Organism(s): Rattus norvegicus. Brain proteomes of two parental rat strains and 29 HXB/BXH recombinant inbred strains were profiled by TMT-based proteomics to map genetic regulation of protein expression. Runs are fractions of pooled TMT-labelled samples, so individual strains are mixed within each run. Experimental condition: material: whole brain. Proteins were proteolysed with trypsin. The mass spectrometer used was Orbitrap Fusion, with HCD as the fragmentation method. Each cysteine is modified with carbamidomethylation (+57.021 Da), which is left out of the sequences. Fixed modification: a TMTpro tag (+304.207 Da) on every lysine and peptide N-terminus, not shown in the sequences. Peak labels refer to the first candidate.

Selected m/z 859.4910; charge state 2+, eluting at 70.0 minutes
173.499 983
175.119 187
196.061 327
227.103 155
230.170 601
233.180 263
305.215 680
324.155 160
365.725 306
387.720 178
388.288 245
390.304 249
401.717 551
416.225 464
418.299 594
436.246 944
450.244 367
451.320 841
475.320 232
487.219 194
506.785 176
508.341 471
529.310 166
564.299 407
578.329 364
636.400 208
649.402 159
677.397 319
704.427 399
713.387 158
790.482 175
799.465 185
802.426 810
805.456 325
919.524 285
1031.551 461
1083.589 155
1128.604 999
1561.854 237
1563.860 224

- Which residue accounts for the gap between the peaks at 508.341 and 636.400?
  Spacing 128.059 -> glutamine (Q), residue mass 128.059.

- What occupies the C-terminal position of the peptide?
  K (lysine).

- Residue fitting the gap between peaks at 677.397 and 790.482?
  Measured gap 113.085 versus residue mass 113.084: a match to leucine or isoleucine (L/I).

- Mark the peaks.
  305.215 tag ion, 390.304 a1, 418.299 b1, 451.320 y1, 508.341 y2, 578.329 b2, 636.400 y3, 649.402 a3, 677.397 b3, 790.482 b4, 799.465 y4, 919.524 b5

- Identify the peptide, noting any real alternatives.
  LCVLEYQGK [confident, 99%]